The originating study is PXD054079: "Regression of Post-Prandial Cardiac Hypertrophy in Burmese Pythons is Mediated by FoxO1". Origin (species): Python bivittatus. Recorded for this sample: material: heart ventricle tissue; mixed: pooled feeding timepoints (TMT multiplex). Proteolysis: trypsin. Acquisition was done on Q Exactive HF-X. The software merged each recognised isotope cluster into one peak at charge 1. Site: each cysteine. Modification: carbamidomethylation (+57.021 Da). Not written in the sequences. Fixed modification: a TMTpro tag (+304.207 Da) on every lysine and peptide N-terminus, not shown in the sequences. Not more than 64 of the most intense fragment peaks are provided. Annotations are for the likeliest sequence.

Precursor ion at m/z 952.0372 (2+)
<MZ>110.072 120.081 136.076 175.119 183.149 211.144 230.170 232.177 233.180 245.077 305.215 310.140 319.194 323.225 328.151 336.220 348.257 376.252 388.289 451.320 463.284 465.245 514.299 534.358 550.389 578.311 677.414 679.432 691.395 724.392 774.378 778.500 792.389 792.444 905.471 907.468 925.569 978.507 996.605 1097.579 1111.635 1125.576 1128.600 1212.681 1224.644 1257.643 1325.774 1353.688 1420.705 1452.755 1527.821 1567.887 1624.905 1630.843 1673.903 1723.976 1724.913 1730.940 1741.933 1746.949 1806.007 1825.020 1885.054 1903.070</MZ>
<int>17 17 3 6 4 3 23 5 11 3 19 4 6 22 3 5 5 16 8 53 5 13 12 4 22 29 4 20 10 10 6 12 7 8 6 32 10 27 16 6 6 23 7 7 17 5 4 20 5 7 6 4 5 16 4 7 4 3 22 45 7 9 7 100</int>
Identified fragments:
ion	m/z
Imm-F	120.081
whole tag	305.215
a1	348.257
b1	376.252
y1	451.320
b2	463.284
y2	550.389
b3	578.311
y3	679.432
b4	691.395
y4	778.500
b5	792.444
b6	907.468
y5	925.569
b7	978.507
y6	996.605
a8	1097.579
y7	1111.635
b8	1125.576
y8	1212.681
b9	1224.644
y9	1325.774
b10	1353.688
b11	1452.755
y11	1527.821
precursor	1903.070
Match: ASDLTDAFVEVK
Confidence in the match: 0.99
Chemical formula: C73[13C]14H141N15[15N]4O27 | Monoisotopic mass: 1902.0595 Da | Mass error: +0.2 ppm | Cleavages seen: 11 of 11 | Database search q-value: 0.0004 | From protein: C2 domain-containing protein 5 (LOC103050646, A0A9F5IXJ4) | Protein positions: 21-32 | Residues the ladder does not order: none